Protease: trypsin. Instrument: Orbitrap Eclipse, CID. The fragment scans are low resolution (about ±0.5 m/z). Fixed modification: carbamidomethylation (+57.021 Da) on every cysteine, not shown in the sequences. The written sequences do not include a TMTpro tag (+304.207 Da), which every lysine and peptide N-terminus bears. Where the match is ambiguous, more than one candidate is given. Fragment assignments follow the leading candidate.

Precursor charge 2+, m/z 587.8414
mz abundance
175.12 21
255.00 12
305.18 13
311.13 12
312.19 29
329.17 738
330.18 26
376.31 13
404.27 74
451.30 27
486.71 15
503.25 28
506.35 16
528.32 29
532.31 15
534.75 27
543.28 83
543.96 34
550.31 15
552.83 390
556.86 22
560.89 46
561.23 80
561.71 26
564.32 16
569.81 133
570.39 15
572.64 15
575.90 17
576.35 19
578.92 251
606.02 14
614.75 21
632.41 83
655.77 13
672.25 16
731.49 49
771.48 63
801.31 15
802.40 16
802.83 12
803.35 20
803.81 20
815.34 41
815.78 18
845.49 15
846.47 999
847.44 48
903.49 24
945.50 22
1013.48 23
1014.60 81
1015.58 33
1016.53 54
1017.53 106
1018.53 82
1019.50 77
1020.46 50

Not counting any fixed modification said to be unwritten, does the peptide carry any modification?
None.

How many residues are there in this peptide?
Length: 8 residues.

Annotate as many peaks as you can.
175.12 y(1)
312.19 y(3)-NH3
329.17 y(3)
404.27 b(1)
503.25 b(2)
543.28 y(5)
578.92 parent-H2O 2+
632.41 b(3)
731.49 b(4)
771.48 y(7)
846.47 b(5)
847.44 b(5) M+1
903.49 b(6)

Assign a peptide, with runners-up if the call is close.
VVEVDGPR
Match probability: 99%

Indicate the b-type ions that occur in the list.
b1, b2, b3, b4, b5 and b6.

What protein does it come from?
Pyruvate kinase (KY5_5549c, A0A291QGB3), residues 132 to 139.

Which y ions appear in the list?
y1, y3, y5 and y7.

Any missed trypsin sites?
The peptide contains none.